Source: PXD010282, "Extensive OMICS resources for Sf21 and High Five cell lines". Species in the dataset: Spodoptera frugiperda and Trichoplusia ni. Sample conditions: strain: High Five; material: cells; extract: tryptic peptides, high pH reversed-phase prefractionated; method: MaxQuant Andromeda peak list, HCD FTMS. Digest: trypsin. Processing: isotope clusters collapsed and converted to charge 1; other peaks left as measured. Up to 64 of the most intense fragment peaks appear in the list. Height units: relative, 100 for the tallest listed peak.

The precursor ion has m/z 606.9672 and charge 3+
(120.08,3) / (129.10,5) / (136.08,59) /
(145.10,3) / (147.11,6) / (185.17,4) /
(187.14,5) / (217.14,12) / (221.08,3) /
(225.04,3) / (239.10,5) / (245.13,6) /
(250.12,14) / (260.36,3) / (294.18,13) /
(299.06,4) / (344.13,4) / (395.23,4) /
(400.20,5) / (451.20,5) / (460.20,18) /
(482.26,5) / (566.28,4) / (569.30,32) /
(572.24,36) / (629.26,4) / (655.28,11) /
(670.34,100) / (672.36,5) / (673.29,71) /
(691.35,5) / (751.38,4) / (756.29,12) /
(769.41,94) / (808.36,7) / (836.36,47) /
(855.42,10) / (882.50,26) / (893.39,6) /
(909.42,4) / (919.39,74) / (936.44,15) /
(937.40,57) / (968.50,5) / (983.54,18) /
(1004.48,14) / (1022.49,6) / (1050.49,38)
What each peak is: {"y1 +K": 147.11, "y2 +F": 294.18, "y3 +T": 395.23, "y4 +S": 482.26, "y5 +S": 569.30, "y6 +T": 670.34, "y7 +V": 769.41, "y8 +L": 882.50, "y9 +T": 983.54, "b3 +RQD": 400.20, "b5 +GD": 572.24, "b6 +T": 673.29, "b7 +Y": 836.36, "b8 +T": 937.40, "b9 +L": 1050.49, "y1-H2O": 129.10, "b6-H2O": 655.28, "b8-H2O": 919.39, "b8-H2O++": 460.20, "b10-H2O++": 566.28, "a7": 808.36, "a9": 1022.49, "imm. F": 120.08, "imm. Y": 136.08}
Leading candidate: RQDGDTYTLVTSSTFK (99%)
PTMs: none
Theoretical neutral mass: 1817.8796 Da
Precursor error: +0.1 ppm
Share of listed intensity explained: 83%
Cleavages seen: 12 of 15
Protein: Fatty acid-binding protein, muscle (LOC113493519, A0A7E5VGA5)
Observed mass: 1817.880 Da
Residues the ladder does not order: R1-D3, G4-D5